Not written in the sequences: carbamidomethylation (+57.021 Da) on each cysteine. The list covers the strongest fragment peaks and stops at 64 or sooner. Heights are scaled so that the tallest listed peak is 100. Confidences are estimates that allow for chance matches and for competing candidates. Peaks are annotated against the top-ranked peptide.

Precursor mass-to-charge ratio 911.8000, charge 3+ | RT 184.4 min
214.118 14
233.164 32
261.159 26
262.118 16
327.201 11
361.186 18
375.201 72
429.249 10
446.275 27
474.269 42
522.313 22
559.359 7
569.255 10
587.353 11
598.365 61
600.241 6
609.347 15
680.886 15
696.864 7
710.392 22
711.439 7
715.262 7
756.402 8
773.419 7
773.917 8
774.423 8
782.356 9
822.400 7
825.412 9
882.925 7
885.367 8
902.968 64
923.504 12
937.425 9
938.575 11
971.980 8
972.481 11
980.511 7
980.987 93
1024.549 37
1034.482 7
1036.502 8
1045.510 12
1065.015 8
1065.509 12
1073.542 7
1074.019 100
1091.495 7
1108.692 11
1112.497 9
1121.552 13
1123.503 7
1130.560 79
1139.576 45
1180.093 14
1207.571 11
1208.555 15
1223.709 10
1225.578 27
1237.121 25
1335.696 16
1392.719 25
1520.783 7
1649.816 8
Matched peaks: {"y4": 522.31, "y5 +S": 609.35, "y6 +T": 710.39, "y8 +NV": 923.50, "y9 +T": 1024.55, "y10 +N[+0.9840]": 1139.58, "y12 +PV": 1335.70, "y13 +G": 1392.72, "y13++": 696.86, "y14 +Q": 1520.78, "y15 +E": 1649.82, "y15++": 825.41, "y16++ +D": 882.93, "y18++ +PV": 980.99, "y19++ +E": 1045.51, "y20++ +G": 1074.02, "y21++ +L": 1130.56, "y22++ +V": 1180.09, "y23++ +N": 1237.12, "b2 +IF": 261.16, "b3 +N": 375.20, "b4 +V": 474.27, "b5 +L": 587.35, "b7 +GE": 773.42, "y18-H2O++": 971.98, "y18-NH3++": 972.48, "y19-H2O++": 1036.50, "y20-H2O++": 1065.02, "y20-NH3++": 1065.51, "a2": 233.16, "a4": 446.28, "a5": 559.36, "internal NV": 214.12, "internal FN": 262.12, "internal NVL": 327.20, "internal FNV": 361.19, "internal PVDEQ": 569.26}
Rank 1: IFNVLGEPVDEQGPVN[+0.9840]TNVTSPIHR, very high
PTMs: deamidation on N16; Calculated monoisotopic mass: 2732.3770 Da; Precursor mass error: +0.4 ppm; Bonds covered: 17 of 24

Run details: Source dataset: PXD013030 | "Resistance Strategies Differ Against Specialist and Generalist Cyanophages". Sample details: organism: Synechococcus; treatment: cyanophage infection. The enzyme used for digestion was trypsin. Instrument = Q Exactive; fragmentation = HCD.